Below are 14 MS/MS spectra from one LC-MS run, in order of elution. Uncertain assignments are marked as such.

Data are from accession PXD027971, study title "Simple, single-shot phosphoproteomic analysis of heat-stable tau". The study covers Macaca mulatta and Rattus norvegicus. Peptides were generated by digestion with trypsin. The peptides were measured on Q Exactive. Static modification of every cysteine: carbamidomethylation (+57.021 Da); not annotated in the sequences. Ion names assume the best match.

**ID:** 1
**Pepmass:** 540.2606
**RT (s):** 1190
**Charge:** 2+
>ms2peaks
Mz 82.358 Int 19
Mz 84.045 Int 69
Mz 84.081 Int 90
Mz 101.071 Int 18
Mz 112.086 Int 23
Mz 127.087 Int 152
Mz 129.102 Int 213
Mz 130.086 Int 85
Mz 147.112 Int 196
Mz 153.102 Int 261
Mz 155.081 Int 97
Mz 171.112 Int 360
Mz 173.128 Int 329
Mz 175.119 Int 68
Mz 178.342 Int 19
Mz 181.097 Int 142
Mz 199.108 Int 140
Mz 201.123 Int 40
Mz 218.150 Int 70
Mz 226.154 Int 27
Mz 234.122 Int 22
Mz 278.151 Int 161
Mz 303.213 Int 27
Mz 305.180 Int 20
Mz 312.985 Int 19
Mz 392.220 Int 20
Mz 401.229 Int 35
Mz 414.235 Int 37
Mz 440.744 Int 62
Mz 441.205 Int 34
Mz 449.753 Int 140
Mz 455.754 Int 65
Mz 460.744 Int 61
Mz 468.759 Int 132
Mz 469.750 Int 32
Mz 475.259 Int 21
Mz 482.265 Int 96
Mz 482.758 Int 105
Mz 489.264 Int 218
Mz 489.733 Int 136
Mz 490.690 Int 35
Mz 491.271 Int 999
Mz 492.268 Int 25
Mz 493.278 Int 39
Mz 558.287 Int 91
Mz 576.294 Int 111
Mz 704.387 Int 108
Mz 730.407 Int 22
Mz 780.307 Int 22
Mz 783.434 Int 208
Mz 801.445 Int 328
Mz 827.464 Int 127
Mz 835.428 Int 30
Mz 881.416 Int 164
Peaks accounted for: immonium K-NH3 = 84.081, y_1-H2O = 129.102, y_1-NH3 = 130.086, y_1 = 147.112, b_2-H3PO4 = 181.097, y_2-NH3 = 201.123, y_2 = 218.150, internal-PK = 226.154, b_3-H3PO4 = 278.151, y_3 = 305.180, y_4 = 392.220, y_8++ = 401.229, y_9-H2O++ = 440.744, y_9++ = 449.753, y_5 = 489.264, parent-H3PO4++ = 491.271, b_5-H3PO4 = 493.278, y_6-H2O = 558.287, y_6 = 576.294, y_7 = 704.387, y_8-H2O = 783.434, y_8 = 801.445, b_9-H3PO4 = 835.428
Likeliest peptide: T[Phospho]PPKSPSSAK
How sure: 0.95
Modified residues: phosphorylation on T1 | Monoisotopic mass: 1078.5060 Da | Precursor mass error: +0.6 ppm | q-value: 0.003 | Order taken from the database: none

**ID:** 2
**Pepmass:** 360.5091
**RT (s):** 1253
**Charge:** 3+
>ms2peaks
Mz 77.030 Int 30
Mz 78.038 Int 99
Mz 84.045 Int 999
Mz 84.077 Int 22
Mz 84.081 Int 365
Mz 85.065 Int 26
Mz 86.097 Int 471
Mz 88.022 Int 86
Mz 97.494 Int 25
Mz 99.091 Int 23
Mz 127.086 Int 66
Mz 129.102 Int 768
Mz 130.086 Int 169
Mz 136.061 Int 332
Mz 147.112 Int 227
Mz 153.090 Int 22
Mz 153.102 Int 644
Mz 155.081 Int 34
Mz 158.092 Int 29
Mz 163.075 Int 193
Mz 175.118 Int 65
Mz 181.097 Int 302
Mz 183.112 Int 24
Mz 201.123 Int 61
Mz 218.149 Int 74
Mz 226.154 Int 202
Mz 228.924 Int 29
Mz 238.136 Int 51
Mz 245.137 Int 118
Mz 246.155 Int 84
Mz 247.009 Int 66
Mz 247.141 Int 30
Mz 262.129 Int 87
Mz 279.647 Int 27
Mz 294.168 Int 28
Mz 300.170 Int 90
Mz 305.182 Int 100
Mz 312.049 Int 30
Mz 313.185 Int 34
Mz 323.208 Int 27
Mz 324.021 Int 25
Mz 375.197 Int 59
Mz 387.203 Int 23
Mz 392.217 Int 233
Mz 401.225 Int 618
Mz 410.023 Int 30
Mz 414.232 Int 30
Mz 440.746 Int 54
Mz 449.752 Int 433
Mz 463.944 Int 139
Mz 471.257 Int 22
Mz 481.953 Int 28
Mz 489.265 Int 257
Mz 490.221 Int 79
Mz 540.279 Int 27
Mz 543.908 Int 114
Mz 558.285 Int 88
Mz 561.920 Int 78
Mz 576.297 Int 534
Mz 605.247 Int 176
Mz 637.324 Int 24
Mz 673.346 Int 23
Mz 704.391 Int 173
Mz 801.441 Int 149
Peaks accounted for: immonium K-NH3 = 84.081, y_1-H2O = 129.102, y_1-NH3 = 130.086, y_1 = 147.112, b_2-H3PO4 = 181.097, y_2-NH3 = 201.123, y_2 = 218.149, y_5++ = 245.137, b_5-H3PO4++ = 247.141, y_6-H2O++ = 279.647, y_9+++ = 300.170, y_3 = 305.182, internal-PKS = 313.185, internal-PPK = 323.208, y_4 = 392.217, y_8++ = 401.225, y_9-H2O++ = 440.746, y_9++ = 449.752, y_5-H2O = 471.257, y_5 = 489.265, y_6-H2O = 558.285, y_6 = 576.297, y_7 = 704.391, y_8 = 801.441
Likeliest peptide: T[Phospho]PPKSPSSAK
How sure: 0.99
Modified residues: phosphorylation on T1 | Monoisotopic mass: 1078.5060 Da | Precursor mass error: -0.5 ppm | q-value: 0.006 | Order taken from the database: none

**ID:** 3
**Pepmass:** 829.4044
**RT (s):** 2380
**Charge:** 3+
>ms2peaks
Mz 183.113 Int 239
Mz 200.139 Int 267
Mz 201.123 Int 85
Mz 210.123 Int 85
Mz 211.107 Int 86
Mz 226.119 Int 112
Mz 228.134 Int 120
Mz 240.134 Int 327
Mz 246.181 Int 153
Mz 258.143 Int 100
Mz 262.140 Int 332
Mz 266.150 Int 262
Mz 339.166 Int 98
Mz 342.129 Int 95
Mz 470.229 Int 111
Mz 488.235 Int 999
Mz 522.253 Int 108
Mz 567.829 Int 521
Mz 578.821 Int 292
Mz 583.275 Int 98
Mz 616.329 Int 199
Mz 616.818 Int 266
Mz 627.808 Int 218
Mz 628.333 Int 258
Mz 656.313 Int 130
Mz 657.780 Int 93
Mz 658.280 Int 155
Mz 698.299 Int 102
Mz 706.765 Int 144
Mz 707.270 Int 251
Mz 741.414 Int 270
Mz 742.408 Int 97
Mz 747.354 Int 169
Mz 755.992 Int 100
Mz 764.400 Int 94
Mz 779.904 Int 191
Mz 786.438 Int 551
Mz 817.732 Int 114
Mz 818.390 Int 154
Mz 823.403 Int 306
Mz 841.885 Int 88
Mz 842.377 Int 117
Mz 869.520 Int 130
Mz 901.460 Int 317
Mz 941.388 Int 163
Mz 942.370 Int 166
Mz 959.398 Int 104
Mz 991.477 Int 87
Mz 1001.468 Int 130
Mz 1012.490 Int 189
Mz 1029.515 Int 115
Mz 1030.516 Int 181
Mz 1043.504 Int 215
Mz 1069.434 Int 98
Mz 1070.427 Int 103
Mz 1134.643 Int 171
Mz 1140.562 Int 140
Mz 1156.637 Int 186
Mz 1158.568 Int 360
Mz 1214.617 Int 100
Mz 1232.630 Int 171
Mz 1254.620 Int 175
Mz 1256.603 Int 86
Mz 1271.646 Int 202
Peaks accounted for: no ion series assigned
Likeliest peptide: not identified

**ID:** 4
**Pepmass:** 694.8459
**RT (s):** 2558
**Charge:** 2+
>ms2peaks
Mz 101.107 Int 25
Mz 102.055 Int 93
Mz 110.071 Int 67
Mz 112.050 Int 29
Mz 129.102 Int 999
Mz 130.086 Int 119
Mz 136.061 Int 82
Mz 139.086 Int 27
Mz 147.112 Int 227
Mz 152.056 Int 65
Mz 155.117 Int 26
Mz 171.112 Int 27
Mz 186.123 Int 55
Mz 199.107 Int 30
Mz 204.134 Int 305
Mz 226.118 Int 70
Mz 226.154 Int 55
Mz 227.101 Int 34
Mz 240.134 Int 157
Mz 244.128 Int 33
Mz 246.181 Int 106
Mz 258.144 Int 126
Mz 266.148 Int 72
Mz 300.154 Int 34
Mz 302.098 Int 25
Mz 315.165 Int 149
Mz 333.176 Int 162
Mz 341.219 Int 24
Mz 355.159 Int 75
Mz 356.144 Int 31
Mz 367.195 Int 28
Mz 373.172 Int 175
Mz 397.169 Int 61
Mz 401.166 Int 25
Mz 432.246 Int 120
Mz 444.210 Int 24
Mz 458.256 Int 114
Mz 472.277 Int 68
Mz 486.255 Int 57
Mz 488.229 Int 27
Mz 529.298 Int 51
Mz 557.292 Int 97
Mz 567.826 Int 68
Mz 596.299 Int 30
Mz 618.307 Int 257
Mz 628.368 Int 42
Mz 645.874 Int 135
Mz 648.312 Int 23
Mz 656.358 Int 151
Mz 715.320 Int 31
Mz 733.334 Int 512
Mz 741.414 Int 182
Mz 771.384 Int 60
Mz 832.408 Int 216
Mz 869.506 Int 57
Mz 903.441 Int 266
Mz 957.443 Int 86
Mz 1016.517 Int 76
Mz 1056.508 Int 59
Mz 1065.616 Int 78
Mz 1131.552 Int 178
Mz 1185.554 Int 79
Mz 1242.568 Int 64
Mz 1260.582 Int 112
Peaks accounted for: immonium K = 101.107, a_1 = 102.055, y_1-H2O = 129.102, y_1-NH3 = 130.086, y_1 = 147.112, y_2-H2O = 186.123, y_2 = 204.134, b_2-H2O = 240.134, b_2 = 258.144, y_3-H2O = 315.165, y_3 = 333.176, internal-AAVV = 341.219, y_4 = 432.246, y_7-NH3 = 656.358, b_8 = 957.443, b_9 = 1056.508, y_10 = 1131.552, b_10 = 1185.554, b_11 = 1242.568
Likeliest peptide: EKSY[Phospho]KAAVVEGK
How sure: 0.60

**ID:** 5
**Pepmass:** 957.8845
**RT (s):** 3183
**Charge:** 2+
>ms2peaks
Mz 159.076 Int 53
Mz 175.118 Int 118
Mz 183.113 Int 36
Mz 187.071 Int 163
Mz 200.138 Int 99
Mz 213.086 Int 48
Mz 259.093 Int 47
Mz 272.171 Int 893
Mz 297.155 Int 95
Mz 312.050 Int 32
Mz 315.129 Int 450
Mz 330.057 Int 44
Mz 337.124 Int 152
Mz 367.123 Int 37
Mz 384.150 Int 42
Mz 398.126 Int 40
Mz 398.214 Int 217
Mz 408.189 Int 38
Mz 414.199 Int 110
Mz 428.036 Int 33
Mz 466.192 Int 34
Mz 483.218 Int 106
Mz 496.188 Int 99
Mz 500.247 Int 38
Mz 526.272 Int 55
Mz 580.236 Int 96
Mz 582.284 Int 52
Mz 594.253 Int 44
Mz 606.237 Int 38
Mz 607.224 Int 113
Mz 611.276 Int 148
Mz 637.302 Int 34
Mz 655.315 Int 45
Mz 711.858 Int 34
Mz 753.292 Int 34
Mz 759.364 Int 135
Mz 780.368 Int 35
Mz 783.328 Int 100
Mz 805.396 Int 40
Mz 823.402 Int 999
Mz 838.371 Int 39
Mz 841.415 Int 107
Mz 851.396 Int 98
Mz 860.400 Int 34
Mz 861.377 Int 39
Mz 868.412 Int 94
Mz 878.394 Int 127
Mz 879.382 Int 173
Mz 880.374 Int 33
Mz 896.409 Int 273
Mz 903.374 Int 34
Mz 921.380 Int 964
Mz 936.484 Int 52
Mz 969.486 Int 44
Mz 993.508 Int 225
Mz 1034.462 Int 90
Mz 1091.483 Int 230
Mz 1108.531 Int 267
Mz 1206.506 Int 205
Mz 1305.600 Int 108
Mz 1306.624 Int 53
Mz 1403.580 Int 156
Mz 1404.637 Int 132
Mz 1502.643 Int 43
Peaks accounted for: no ion series assigned
Likeliest peptide: no peptide assigned

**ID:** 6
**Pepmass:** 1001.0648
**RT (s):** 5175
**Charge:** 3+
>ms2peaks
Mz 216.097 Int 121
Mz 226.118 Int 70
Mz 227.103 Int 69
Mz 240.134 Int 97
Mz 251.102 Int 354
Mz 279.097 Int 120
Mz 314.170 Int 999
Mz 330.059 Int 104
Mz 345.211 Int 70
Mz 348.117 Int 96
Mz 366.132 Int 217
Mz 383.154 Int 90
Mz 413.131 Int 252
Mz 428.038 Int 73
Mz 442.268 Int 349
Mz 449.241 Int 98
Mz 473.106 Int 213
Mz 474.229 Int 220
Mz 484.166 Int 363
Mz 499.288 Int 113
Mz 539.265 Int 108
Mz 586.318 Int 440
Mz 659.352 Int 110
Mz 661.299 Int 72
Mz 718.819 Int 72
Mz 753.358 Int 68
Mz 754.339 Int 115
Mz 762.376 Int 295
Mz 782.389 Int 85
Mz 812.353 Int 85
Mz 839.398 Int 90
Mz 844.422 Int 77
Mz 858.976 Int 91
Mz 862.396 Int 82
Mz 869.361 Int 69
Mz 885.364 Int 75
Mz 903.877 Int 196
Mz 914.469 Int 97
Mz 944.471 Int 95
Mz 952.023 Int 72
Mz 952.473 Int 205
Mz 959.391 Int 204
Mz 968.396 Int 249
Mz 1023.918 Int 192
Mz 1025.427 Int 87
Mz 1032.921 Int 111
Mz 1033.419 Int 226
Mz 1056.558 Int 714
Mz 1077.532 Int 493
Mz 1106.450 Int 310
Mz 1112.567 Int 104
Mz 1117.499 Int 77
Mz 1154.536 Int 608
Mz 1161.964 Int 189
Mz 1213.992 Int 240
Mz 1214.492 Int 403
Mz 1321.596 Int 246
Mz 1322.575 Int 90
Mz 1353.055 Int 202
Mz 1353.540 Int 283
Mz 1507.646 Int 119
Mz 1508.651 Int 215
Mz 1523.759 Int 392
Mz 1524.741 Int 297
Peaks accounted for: no ion series assigned
Likeliest peptide: none found

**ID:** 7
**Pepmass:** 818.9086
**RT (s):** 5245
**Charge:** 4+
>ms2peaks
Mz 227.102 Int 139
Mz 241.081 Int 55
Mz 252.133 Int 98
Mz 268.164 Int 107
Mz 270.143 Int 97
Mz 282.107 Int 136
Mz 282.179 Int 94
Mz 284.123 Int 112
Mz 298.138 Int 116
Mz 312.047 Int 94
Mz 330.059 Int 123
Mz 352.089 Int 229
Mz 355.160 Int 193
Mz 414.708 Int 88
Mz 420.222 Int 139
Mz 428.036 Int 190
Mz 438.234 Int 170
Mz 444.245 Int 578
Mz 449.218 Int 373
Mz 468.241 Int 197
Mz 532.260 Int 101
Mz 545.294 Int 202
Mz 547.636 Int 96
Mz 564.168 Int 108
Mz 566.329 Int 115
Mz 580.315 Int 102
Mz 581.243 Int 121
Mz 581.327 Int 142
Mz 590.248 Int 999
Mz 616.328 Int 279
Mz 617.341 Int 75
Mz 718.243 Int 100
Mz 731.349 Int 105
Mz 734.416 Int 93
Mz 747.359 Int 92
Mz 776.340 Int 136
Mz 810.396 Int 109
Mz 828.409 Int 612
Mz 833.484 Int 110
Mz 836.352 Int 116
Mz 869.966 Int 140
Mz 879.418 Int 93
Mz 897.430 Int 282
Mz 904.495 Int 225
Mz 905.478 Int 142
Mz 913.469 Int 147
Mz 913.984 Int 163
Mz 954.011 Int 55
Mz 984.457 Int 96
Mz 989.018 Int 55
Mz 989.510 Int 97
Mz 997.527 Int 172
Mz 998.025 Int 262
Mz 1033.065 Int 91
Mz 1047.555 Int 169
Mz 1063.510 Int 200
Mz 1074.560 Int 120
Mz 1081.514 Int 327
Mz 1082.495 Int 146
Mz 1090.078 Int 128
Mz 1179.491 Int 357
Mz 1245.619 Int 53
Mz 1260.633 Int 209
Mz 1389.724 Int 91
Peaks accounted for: no ion series assigned
Likeliest peptide: unknown

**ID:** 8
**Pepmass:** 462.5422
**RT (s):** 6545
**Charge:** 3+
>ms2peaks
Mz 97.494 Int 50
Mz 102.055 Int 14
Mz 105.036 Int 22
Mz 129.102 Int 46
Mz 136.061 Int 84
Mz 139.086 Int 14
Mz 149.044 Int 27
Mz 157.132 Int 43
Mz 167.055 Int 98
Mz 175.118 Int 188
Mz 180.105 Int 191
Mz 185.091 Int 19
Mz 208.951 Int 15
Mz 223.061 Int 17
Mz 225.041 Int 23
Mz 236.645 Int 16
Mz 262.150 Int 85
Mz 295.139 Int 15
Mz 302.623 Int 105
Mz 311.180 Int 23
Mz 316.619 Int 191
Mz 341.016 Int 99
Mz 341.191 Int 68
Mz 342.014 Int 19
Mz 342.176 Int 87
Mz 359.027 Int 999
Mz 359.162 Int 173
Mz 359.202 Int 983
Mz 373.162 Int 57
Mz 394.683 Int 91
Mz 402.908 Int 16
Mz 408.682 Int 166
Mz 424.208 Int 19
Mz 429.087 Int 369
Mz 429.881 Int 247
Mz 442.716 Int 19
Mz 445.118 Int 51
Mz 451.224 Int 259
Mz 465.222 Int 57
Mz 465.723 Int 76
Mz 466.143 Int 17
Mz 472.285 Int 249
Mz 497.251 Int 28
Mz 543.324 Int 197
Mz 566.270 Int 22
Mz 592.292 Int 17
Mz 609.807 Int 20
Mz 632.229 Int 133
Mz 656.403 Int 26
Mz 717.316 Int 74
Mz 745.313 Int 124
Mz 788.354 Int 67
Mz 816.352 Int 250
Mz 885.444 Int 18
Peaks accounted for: no ion series assigned
Likeliest peptide: unidentified

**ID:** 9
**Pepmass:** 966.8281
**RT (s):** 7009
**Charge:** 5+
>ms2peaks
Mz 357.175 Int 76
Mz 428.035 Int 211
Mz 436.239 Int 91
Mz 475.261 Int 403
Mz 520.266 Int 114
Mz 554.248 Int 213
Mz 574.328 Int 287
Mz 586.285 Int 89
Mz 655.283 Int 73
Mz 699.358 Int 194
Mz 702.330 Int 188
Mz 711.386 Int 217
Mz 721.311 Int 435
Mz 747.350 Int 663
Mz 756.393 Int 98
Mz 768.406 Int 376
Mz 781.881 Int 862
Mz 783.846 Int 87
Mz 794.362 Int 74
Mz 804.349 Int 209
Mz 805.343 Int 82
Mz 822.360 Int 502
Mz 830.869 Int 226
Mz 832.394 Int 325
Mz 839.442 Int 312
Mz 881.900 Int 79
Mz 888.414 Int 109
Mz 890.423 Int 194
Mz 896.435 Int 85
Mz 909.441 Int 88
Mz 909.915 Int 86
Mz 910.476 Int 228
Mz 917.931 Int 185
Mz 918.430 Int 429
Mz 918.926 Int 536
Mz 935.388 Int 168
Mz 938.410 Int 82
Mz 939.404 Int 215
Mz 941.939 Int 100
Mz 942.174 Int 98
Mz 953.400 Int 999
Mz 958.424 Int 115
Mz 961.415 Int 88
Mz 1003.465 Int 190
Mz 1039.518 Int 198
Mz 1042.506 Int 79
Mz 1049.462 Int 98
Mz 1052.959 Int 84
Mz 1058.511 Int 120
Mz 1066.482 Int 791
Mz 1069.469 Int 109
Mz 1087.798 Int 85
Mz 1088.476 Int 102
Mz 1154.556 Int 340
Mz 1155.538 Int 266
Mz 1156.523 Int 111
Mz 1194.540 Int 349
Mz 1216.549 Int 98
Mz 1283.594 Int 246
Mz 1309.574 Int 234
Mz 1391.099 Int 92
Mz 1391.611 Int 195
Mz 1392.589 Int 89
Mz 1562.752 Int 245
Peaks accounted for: no ion series assigned
Likeliest peptide: unassigned

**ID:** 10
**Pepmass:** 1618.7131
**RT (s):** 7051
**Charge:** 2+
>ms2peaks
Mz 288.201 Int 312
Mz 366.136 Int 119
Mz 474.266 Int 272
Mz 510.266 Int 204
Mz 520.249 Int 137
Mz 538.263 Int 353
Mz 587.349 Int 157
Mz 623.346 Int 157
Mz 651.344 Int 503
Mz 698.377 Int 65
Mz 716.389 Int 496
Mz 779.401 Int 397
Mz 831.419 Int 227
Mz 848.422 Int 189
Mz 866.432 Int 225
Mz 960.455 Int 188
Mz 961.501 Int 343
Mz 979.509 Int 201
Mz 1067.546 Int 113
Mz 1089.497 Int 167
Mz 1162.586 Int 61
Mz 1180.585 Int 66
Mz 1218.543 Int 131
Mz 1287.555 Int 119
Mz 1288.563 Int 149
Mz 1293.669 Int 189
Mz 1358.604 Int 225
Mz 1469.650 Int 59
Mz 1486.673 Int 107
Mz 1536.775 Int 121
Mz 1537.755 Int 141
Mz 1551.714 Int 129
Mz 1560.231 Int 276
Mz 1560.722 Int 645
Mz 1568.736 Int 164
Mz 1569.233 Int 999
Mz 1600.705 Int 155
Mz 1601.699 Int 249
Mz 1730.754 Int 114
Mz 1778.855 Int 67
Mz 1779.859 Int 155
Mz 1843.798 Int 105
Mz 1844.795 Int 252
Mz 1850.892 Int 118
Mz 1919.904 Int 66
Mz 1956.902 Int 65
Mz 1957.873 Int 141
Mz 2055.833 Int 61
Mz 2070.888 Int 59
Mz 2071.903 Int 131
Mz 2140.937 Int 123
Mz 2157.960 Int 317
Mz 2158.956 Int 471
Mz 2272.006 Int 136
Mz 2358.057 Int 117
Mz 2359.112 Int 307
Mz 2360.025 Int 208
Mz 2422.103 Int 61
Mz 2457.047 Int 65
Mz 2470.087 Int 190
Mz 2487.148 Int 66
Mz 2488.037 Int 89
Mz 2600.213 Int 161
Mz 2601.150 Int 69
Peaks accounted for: no ion series assigned
Likeliest peptide: no reliable match

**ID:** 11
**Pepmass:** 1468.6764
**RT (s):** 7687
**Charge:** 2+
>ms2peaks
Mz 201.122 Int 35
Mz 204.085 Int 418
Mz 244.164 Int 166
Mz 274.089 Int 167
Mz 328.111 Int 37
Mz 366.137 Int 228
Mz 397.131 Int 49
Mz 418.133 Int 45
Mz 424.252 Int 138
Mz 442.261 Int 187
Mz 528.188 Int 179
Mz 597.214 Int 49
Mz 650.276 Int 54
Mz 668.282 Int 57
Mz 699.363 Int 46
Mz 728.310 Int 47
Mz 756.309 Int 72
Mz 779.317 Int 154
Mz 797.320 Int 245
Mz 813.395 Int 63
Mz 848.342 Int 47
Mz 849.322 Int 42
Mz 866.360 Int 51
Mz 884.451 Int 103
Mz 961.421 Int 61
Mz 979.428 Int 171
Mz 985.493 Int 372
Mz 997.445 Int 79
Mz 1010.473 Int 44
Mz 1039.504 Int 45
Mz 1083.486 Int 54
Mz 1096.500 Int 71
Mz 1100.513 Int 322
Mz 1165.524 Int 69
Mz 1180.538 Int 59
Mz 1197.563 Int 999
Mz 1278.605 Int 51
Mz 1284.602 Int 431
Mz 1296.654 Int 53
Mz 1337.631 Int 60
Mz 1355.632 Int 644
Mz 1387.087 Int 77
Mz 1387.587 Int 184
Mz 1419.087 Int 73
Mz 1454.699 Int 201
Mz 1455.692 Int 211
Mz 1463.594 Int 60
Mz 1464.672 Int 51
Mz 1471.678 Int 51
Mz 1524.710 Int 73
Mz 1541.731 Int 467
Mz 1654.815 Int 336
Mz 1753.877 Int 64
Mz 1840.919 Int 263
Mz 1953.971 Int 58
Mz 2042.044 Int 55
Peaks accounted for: no ion series assigned
Likeliest peptide: no confident match

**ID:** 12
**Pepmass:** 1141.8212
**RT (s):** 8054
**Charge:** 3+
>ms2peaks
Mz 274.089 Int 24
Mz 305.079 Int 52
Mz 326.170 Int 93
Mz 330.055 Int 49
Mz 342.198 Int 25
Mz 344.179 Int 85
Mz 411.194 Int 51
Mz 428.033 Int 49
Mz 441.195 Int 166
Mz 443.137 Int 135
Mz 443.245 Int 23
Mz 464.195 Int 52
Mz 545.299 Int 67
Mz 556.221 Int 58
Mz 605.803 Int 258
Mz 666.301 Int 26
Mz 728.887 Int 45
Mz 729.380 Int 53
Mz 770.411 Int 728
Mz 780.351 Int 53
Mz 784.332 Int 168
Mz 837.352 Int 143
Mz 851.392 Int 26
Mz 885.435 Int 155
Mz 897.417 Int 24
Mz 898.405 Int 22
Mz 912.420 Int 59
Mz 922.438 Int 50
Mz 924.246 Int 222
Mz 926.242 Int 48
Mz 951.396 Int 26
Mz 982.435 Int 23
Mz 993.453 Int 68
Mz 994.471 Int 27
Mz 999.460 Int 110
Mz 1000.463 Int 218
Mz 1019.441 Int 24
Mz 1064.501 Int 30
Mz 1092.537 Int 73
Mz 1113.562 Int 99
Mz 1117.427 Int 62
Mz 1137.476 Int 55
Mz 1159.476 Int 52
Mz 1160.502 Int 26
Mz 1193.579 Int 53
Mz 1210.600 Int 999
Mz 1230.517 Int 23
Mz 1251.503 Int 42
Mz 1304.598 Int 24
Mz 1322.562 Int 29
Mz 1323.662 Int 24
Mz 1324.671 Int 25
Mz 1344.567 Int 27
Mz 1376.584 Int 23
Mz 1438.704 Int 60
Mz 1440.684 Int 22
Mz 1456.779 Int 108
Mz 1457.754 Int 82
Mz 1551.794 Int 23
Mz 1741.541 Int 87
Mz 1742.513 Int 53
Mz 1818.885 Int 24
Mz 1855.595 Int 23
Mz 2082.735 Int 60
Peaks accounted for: no ion series assigned
Likeliest peptide: unassigned

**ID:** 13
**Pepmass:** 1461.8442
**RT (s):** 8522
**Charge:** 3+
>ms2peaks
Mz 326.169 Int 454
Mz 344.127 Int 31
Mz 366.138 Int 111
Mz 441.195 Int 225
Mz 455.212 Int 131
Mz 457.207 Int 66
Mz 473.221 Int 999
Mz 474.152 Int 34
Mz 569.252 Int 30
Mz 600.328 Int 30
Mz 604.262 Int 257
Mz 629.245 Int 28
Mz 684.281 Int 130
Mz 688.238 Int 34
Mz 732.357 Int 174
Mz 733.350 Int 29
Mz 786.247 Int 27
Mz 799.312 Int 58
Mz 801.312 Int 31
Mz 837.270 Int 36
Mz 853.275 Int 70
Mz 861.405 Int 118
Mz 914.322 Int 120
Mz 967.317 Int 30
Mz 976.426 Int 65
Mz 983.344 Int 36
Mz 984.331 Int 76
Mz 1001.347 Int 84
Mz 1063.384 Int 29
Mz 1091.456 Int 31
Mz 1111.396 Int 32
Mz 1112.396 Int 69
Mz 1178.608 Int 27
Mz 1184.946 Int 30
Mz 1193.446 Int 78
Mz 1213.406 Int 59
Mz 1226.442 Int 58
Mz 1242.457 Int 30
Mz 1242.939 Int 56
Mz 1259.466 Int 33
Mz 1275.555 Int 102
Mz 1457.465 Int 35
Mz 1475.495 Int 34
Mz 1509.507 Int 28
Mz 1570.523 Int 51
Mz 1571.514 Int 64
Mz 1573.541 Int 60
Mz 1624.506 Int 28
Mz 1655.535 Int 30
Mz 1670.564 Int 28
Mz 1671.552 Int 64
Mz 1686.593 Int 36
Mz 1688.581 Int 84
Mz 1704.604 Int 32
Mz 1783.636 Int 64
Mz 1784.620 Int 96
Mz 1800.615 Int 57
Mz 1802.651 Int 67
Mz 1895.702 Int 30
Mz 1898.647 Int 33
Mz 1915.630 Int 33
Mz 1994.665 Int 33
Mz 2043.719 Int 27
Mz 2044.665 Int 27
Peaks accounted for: no ion series assigned
Likeliest peptide: none found

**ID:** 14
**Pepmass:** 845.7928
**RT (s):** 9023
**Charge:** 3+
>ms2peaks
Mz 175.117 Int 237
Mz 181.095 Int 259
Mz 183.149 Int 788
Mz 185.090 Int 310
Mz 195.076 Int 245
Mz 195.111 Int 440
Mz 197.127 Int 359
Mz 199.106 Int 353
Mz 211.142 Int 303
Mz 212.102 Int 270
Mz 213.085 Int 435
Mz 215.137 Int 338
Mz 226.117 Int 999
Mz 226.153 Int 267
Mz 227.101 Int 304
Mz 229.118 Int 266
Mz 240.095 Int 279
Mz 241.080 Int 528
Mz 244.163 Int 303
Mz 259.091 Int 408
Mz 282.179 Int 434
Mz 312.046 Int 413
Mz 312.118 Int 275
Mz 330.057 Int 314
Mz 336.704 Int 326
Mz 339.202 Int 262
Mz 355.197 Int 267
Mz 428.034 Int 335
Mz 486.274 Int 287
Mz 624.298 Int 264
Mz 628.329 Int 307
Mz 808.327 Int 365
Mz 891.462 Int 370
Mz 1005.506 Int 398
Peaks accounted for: no ion series assigned
Likeliest peptide: unidentified